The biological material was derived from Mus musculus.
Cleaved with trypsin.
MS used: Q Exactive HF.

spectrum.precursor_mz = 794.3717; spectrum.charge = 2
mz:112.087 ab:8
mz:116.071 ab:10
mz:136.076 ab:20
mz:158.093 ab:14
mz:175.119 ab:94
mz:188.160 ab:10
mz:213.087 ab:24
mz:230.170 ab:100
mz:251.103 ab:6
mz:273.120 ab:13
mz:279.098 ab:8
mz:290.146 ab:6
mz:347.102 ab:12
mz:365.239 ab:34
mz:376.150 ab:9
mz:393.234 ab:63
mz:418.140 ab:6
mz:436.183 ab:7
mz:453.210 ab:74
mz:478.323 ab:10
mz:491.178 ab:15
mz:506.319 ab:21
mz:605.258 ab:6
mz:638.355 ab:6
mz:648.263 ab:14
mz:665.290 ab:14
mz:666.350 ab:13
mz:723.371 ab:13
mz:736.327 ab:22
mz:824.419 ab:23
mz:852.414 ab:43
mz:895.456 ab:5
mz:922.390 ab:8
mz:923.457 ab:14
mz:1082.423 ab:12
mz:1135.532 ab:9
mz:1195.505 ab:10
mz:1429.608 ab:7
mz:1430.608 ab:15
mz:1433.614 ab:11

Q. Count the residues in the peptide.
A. 11 residues in total.

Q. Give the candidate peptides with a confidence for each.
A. [TMT6plex]-YIC[Carbamidomethyl]GEAPDYDR
Reliability: 99%

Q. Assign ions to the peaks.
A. 112.087 (immonium R-NH3) | 136.076 (immonium Y) | 158.093 (y1-NH3) | 175.119 (y1) | 213.087 (internal PD) | 230.170 (tag ion) | 251.103 (internal DY-CO) | 273.120 (y2-NH3) | 279.098 (internal DY) | 290.146 (y2) | 347.102 (internal C[Carbamidomethyl]GE) | 365.239 (a1) | 376.150 (internal PDY) | 393.234 (b1) | 418.140 (internal C[Carbamidomethyl]GEA) | 436.183 (y3-NH3) | 453.210 (y3) | 478.323 (a2) | 491.178 (internal PDYD) | 506.319 (b2) | 638.355 (a3) | 648.263 (y5-NH3) | 665.290 (y5) | 666.350 (b3) | 723.371 (b4) | 736.327 (y6) | 824.419 (a5) | 852.414 (b5) | 895.456 (a6) | 922.390 (y8) | 923.457 (b6) | 1082.423 (y9) | 1135.532 (b8) | 1195.505 (y10)

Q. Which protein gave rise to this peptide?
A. Glutathione S-transferase Mu 5 (Gstm5, P48774), residues 36 to 46.

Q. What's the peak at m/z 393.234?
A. The ion at m/z 393.234 is b1, corresponding to the first residue (Y), charge 1+.

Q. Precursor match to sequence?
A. From the calculated m/z, 794.3692, an error of +3.2 ppm follows.